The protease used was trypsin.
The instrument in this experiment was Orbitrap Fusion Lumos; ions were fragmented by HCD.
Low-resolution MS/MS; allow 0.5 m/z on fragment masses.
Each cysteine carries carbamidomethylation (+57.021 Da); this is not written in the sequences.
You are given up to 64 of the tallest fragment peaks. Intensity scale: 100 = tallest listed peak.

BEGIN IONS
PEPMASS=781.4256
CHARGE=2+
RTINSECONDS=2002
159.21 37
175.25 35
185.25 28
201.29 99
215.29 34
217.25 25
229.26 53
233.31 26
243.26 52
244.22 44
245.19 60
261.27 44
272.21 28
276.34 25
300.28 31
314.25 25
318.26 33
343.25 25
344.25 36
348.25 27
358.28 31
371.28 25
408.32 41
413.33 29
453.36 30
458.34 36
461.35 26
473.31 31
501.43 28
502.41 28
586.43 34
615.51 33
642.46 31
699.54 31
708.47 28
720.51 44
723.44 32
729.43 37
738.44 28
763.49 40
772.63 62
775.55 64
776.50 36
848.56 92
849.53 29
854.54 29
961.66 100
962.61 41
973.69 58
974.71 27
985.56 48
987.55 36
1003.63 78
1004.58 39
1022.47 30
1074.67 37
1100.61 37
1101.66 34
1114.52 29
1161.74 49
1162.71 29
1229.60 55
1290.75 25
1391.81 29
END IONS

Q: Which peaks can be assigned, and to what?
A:
mz,ion
175.25,y1
272.21,b3
276.34,y2
371.28,y3-H2O
720.51,y6
772.63,parent-H2O^2+
848.56,y7
849.53,y7 M+1
961.66,y8
962.61,y8 M+1
1074.67,y9
1161.74,y10
1162.71,y10 M+1
1290.75,y11
1391.81,y12

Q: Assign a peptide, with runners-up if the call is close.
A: AVTESLIQTETLTR - 99%

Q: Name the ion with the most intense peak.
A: mz=961.66; ion=y8; description=the last 8 residues (IQTETLTR), charge 1+